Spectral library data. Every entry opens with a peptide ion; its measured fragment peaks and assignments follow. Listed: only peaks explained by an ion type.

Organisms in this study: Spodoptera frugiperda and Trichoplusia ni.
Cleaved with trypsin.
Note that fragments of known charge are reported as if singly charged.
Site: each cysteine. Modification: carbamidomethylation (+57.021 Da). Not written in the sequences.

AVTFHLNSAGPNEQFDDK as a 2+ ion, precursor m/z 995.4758
110.072 (1.000)(H immonium) 262.140 (0.935)(y(2)) 147.113 (0.722)(y(1)) 556.289 (0.699)(b(5)) 528.292 (0.679)(a(5)) 1049.452 (0.654)(y(9)) 524.232 (0.532)(y(4)) 1321.561 (0.531)(y(12)) 272.159 (0.500)(b(3)) 129.102 (0.459)(y(1)-H2O)
254.150 (0.417)(b(3)-H2O) 377.167 (0.385)(y(3)) 669.372 (0.353)(b(6)) 251.150 (0.325)(HL internal) 171.113 (0.321)(b(2)) 120.081 (0.316)(F immonium) 992.431 (0.309)(y(8)) 1207.520 (0.309)(y(11)) 386.181 (0.304)(TFH internal) 130.086 (0.287)(y(1)-NH3)
285.134 (0.286)(FH internal) 1120.492 (0.280)(y(10)) 143.118 (0.272)(a(2)) 998.506 (0.247)(b(10)) 923.468 (0.233)(b(9)-H2O) 652.292 (0.230)(y(5)) 783.417 (0.203)(b(7)) 401.216 (0.203)(b(4)-H2O) 635.267 (0.195)(y(5)-NH3) 1571.712 (0.188)(y(14))
1434.661 (0.182)(y(13)) 223.156 (0.170)(HL-CO internal) 641.377 (0.169)(a(6)) 852.432 (0.154)(b(8)-H2O) 1304.547 (0.154)(y(12)-NH3) 341.145 (0.154)(PNE internal) 452.228 (0.150)(HLNS internal) 781.331 (0.150)(y(6)) 870.446 (0.132)(b(8)) 226.118 (0.126)(AGP internal)
398.218 (0.125)(FHL internal) 941.477 (0.121)(b(9))
Match confidence: fairly high, 90%

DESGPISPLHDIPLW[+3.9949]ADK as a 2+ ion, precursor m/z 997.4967
733.388 (1.000)(y(6)) 1308.694 (0.514)(y(11)) 183.149 (0.492)(PI-CO internal) 147.113 (0.472)(y(1)) 1148.523 (0.387)(b(11)) 1395.730 (0.385)(y(12)) 262.140 (0.375)(y(2)) 110.072 (0.367)(H immonium) 333.177 (0.365)(y(3)) 129.102 (0.344)(y(1)-H2O)
130.086 (0.269)(y(1)-NH3) 1261.599 (0.253)(b(12)) 463.232 (0.243)(PLHD internal) 211.144 (0.238)(PI internal) 576.315 (0.237)(PLHDI internal) 298.176 (0.224)(PIS internal) 1033.500 (0.223)(b(10)) 245.076 (0.195)(b(2)) 587.281 (0.188)(PLW[+3.9949]AD internal) 201.124 (0.176)(IS internal)
217.082 (0.175)(a(2)) 355.195 (0.175)(SGPI internal) 523.253 (0.162)(y(4)) 401.220 (0.158)(PLW[+3.9949] internal) 715.379 (0.148)(y(6)-H2O) 506.223 (0.146)(y(4)-NH3) 846.473 (0.139)(y(7)) 1605.869 (0.129)(y(14)) 1098.555 (0.127)(y(9)) 155.082 (0.119)(GP internal)
268.166 (0.115)(GPI internal) 961.500 (0.115)(y(8)) 371.119 (0.113)(b(4)-H2O) 242.113 (0.110)(SGP internal) 366.178 (0.103)(LHD internal) 244.129 (0.097)(y(2)-H2O)
Match confidence: fairly high, 90%

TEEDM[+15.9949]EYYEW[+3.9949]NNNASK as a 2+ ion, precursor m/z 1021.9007
231.098 (1.000)(b(2)) 1129.489 (0.890)(y(9)) 203.103 (0.853)(a(2)) 374.101 (0.606)(EDM[+15.9949]-H2O internal) 966.427 (0.602)(y(8)) 837.385 (0.549)(y(7)) 234.145 (0.536)(y(2)) 1292.554 (0.480)(y(10)) 647.311 (0.476)(y(6)) 392.111 (0.471)(EDM[+15.9949] internal)
533.267 (0.433)(y(5)) 277.085 (0.375)(M[+15.9949]E internal) 820.357 (0.326)(y(7)-NH3) 419.224 (0.326)(y(4)) 305.181 (0.322)(y(3)) 147.113 (0.315)(y(1)) 263.069 (0.303)(DM[+15.9949] internal) 129.102 (0.299)(y(1)-H2O) 475.164 (0.288)(b(4)) 1112.468 (0.241)(y(9)-NH3)
457.154 (0.212)(b(4)-H2O) 136.076 (0.200)(Y immonium) 1275.531 (0.183)(y(10)-NH3) 342.131 (0.179)(b(3)-H2O) 440.148 (0.170)(M[+15.9949]EY internal) 213.087 (0.160)(b(2)-H2O) 1421.597 (0.152)(y(11)) 293.112 (0.147)(EY internal) 130.086 (0.143)(y(1)-NH3) 159.091 (0.132)(W immonium)
360.141 (0.131)(b(3)) 216.134 (0.125)(y(2)-H2O) 229.094 (0.124)(NN internal) 733.229 (0.121)(b(6)-H2O) 516.238 (0.113)(y(5)-NH3) 751.245 (0.112)(b(6)) 630.289 (0.100)(y(6)-NH3) 521.152 (0.099)(EEDM[+15.9949] internal) 949.414 (0.099)(y(8)-H2O iso1) 948.410 (0.091)(y(8)-H2O)
Match confidence: fairly high, 90%